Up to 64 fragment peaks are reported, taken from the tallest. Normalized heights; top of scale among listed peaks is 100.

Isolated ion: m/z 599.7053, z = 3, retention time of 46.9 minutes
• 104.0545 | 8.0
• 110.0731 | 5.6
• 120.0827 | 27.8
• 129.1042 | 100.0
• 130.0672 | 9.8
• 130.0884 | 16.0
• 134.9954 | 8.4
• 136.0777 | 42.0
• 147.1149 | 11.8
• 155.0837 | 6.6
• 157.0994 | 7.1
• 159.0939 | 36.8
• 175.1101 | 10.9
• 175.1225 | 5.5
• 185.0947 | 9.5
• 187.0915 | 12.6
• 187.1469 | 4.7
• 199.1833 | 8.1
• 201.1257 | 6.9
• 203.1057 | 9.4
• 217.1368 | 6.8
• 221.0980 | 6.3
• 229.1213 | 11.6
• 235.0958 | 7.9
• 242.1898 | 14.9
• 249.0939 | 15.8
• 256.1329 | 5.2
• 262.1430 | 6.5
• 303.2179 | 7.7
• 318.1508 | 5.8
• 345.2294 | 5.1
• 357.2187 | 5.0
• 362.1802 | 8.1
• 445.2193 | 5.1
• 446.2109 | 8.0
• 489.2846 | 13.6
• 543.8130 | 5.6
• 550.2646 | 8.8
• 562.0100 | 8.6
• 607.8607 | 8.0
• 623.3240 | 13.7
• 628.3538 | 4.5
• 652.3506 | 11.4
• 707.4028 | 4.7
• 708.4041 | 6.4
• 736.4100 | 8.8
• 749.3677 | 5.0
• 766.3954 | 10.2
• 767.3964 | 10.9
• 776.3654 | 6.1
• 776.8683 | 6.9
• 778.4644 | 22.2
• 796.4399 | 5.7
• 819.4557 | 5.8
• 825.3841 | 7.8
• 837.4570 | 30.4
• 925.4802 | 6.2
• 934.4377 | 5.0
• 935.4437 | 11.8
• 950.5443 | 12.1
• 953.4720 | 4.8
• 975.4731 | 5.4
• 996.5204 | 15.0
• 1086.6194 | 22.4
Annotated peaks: y1 +K at 147.1149, y2 +D at 262.1430, y7 at 819.4557, y10 +PGI at 1086.6194, y10 2+ at 543.8130, y11 2+ +K at 607.8607, y14 2+ +DII at 778.4644, y15 3+ +K at 562.0100, b2 +LK at 242.1898, b3 +D at 357.2187, y1-H2O at 129.1042, y1-NH3 at 130.0884
ID: LKDIIKPGITTLEIDK - 90%
Theoretical neutral mass: 1796.0659 Da; Explained intensity: 30%; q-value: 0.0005; Neutral mass: 1796.094 Da
Likely also present: M[Oxidation]TITIYDVAR [z=2] - y1 at 175.1225, b2 at 249.0939, y3 at 345.2294, b3 at 362.1802, y5 at 623.3240, y6 at 736.4100, y7 at 837.4570, y8 at 950.5443, b8 at 953.4720

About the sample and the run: Sample details: material: bacterial cells; medium: meat simulation medium; time: exponential growth phase. The proteins were cleaved with trypsin. These are HCD spectra acquired on Q Exactive HF-X.